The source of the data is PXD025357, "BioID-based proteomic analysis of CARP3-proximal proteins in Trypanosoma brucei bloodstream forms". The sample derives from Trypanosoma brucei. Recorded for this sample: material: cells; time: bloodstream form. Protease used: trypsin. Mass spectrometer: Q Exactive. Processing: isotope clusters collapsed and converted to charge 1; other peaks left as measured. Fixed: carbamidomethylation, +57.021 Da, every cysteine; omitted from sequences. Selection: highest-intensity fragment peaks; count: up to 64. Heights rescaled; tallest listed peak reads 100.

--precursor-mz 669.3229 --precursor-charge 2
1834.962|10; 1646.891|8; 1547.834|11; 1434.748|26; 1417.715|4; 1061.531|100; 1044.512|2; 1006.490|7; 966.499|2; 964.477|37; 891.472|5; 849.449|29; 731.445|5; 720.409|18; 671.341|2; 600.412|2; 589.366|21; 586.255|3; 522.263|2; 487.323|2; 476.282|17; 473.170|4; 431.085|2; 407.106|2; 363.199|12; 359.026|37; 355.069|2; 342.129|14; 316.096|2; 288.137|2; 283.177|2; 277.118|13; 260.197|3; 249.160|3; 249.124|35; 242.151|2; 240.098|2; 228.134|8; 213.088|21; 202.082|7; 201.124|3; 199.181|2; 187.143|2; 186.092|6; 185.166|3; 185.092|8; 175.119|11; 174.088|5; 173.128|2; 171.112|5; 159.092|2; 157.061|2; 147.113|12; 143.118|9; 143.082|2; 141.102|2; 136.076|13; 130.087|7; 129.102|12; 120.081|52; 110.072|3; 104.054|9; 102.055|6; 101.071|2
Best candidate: FEPDEMLLSTR [99%]
Mods: none | Elemental formula: C58H92N14O20S | Theoretical neutral mass: 1336.6333 Da | Precursor mass error: -1.5 ppm | Backbone bonds with an ion: 8 of 10 | Measured neutral mass: 1336.631 Da | Residues the ladder does not order: F1-E2, S9-T10
Assignments:
1834.962|10 <?>; 1646.891|8 <?>; 1547.834|11 <?>; 1434.748|26 <?>; 1417.715|4 <?>; 1061.531|100 <y9+>; 1044.512|2 <y9-NH3+>; 1006.490|7 <?>; 966.499|2 <?>; 964.477|37 <y8+>; 891.472|5 <?>; 849.449|29 <y7+>; 731.445|5 <?>; 720.409|18 <y6+>; 671.341|2 <?>; 600.412|2 <?>; 589.366|21 <y5+>; 586.255|3 <int. PDEML>; 522.263|2 <y9-H2O++>; 487.323|2 <?>; 476.282|17 <y4+>; 473.170|4 <int. PDEM>; 431.085|2 <?>; 407.106|2 <?>; 363.199|12 <y3+>; 359.026|37 <?>; 355.069|2 <?>; 342.129|14 <int. EPD>; 316.096|2 <?>; 288.137|2 <?>; 283.177|2 <?>; 277.118|13 <b2+>; 260.197|3 <?>; 249.160|3 <?>; 249.124|35 <a2+>; 242.151|2 <?>; 240.098|2 <?>; 228.134|8 <?>; 213.088|21 <int. PD>; 202.082|7 <?>; 201.124|3 <int. LS>; 199.181|2 <?>; 187.143|2 <?>; 186.092|6 <?>; 185.166|3 <?>; 185.092|8 <int. PD-CO>; 175.119|11 <y1+>; 174.088|5 <?>; 173.128|2 <int. LS-CO>; 171.112|5 <?>; 159.092|2 <?>; 157.061|2 <?>; 147.113|12 <?>; 143.118|9 <?>; 143.082|2 <?>; 141.102|2 <?>; 136.076|13 <?>; 130.087|7 <?>; 129.102|12 <?>; 120.081|52 <F immonium>; 110.072|3 <?>; 104.054|9 <M immonium>; 102.055|6 <E immonium>; 101.071|2 <?>